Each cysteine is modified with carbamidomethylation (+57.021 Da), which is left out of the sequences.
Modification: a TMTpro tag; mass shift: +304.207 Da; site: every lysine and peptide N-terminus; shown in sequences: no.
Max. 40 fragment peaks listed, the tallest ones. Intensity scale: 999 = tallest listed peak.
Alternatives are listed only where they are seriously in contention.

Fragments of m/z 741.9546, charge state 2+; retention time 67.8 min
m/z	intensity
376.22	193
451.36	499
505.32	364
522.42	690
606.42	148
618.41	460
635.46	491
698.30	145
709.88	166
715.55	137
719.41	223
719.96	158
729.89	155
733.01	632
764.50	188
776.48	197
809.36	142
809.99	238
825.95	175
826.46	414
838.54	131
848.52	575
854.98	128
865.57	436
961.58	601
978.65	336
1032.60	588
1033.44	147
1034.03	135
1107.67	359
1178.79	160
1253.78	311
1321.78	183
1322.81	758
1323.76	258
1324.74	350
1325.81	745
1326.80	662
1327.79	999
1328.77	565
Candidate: AELTEIAK (0.99)
Modifications: only the fixed ones; Theoretical neutral mass: 1481.8950 Da; Precursor error: -0.3 ppm; Share of listed intensity explained: 48%; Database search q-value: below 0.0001; Measured neutral mass: 1481.895 Da; Residues whose order the peaks leave open: none
Marked peaks:
ion	m/z
b1	376.22
y1	451.36
b2	505.32
y2	522.42
b3	618.41
y3	635.46
b4	719.41
precursor-H2O++	733.01
y4	764.50
b5	848.52
y5	865.57
b6	961.58
y6	978.65
b7	1032.60
b7 isotope	1033.44
y7	1107.67

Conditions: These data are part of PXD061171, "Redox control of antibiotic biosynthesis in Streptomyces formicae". organism=Streptomyces formicae. Sample details: material: whole-cell biomass; medium: SFM agar; time: 5 days growth. Peptides were produced with trypsin as the protease. Which instrument and fragmentation? Orbitrap Eclipse and CID. Fragment m/z values are accurate only to about 0.5.